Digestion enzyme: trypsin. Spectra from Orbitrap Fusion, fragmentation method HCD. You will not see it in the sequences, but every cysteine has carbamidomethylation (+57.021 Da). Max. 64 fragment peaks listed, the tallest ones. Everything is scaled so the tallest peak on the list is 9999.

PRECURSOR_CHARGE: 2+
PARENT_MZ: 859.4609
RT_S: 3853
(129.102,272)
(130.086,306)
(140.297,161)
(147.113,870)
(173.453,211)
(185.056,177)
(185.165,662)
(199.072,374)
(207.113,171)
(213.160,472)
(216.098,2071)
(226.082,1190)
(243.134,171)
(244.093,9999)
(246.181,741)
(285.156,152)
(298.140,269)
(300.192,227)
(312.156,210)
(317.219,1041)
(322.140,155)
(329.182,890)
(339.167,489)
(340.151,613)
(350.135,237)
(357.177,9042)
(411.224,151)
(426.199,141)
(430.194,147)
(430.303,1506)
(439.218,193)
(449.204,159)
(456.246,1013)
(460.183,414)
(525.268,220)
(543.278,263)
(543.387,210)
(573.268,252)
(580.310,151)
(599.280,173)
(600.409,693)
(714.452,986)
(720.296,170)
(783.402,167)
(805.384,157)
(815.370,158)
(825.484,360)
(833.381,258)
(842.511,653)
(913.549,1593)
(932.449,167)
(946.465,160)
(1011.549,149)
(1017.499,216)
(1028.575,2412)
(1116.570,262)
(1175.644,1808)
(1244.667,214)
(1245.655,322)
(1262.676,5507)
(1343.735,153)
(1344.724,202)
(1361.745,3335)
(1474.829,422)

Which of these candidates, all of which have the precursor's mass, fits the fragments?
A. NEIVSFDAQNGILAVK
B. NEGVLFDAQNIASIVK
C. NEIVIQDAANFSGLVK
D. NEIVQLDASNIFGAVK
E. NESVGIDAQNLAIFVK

Pick A, NEIVSFDAQNGILAVK. b and y ions matched: 18 for A, 4 for B, 8 for C, 9 for D and 5 for E.

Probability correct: 0.99
Fragment annotation:
| m/z | ion |
|---|---|
| 129.10 | y1-H2O+ |
| 130.09 | y1-NH3+ |
| 147.11 | y1+ |
| 185.17 | internal-IV-CO |
| 213.16 | internal-IV |
| 216.10 | a2+ |
| 226.08 | b2-H2O+ |
| 243.13 | internal-EI |
| 244.09 | b2+ |
| 246.18 | y2+ |
| 285.16 | internal-NGI |
| 300.19 | y3-NH3+ |
| 317.22 | y3+ |
| 329.18 | a3+ |
| 339.17 | b3-H2O+ |
| 340.15 | b3-NH3+ |
| 350.14 | internal-SFD |
| 357.18 | b3+ |
| 430.30 | y4+ |
| 439.22 | b4-NH3+ |
| 449.20 | internal-VSFD |
| 456.25 | b4+ |
| 525.27 | b5-H2O+ |
| 543.28 | b5+ |
| 543.39 | y5+ |
| 600.41 | y6+ |
| 714.45 | y7+ |
| 825.48 | y8-NH3+ |
| 842.51 | y8+ |
| 913.55 | y9+ |
| 1011.55 | y10-NH3+ |
| 1028.58 | y10+ |
| 1175.64 | y11+ |
| 1244.67 | y12-H2O+ |
| 1245.66 | y12-NH3+ |
| 1262.68 | y12+ |
| 1343.74 | y13-H2O+ |
| 1344.72 | y13-NH3+ |
| 1361.75 | y13+ |
| 1474.83 | y14+ |